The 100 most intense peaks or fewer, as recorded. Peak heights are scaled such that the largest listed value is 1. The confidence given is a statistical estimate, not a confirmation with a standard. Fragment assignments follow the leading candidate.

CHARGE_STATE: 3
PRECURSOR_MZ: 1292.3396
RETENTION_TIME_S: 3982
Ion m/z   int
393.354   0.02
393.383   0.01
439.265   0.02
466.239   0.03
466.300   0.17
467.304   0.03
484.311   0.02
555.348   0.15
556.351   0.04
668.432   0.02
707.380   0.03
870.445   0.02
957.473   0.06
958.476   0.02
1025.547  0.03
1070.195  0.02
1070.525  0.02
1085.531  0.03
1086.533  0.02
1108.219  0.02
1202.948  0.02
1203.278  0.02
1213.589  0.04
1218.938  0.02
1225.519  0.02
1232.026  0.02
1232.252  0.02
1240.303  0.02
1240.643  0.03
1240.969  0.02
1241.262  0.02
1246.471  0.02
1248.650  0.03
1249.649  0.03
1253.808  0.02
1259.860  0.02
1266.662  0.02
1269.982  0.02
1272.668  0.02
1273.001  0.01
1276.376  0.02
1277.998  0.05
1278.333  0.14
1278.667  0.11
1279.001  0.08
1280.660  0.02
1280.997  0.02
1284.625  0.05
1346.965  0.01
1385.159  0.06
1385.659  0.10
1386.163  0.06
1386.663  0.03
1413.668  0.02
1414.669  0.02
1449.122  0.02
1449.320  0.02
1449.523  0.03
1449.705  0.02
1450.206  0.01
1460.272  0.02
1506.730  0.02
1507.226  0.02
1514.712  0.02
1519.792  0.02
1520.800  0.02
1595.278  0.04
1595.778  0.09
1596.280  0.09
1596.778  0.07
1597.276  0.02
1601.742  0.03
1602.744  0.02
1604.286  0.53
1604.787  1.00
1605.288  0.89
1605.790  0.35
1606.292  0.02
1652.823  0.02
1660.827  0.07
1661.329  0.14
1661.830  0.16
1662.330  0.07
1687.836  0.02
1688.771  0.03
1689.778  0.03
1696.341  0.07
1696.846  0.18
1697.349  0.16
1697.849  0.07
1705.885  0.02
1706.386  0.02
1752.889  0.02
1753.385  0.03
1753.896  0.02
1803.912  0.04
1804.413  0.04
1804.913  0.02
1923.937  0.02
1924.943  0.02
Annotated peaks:
466.239: y4
707.380: y6
870.445: y7
957.473: y8
1085.531: y9
1213.589: y10
1284.625: y11
1413.668: y12
1514.712: y13
1601.742: y14
1688.771: y15
1385.159: y24^2
1604.286: y28^2
1660.827: y29^2
1696.341: y30^2
1752.889: y31^2
1240.303: y33^3
484.311: b4
555.348: b5
668.432: b6
1595.278: y28-H2O^2
1595.778: y28-NH3^2
1687.836: y30-NH3^2
466.300: b4-H2O
439.265: internal PVNK
467.304: b4-H2O iso1
556.351: b5 iso1
958.476: y8 iso1
1086.533: y9 iso1
1240.643: y33^3 iso1
1240.969: y33^3 iso2
1385.659: y24^2 iso1
1386.163: y24^2 iso2
1386.663: y24^2 iso3
1414.669: y12 iso1
1596.280: y28-NH3^2 iso1
1596.778: y28-NH3^2 iso2
1597.276: y28-NH3^2 iso3
1602.744: y14 iso1
1604.787: y28^2 iso1
1605.288: y28^2 iso2
1605.790: y28^2 iso3
1661.329: y29^2 iso1
1661.830: y29^2 iso2
1662.330: y29^2 iso3
1689.778: y15 iso1
1696.846: y30^2 iso1
1697.349: y30^2 iso2
1697.849: y30^2 iso3
1753.385: y31^2 iso1
1753.896: y31^2 iso2
Top hit: (carb)-LITLAIPVNKPGRFESFFLSSTEAQQSYLQGFSR
Assignment confidence: 85%
Could also be: -
Error: -2.2 ppm
Matched intensity: 81%
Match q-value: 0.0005

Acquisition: Digestion protease: trypsin. Measured on LTQ Orbitrap (CID).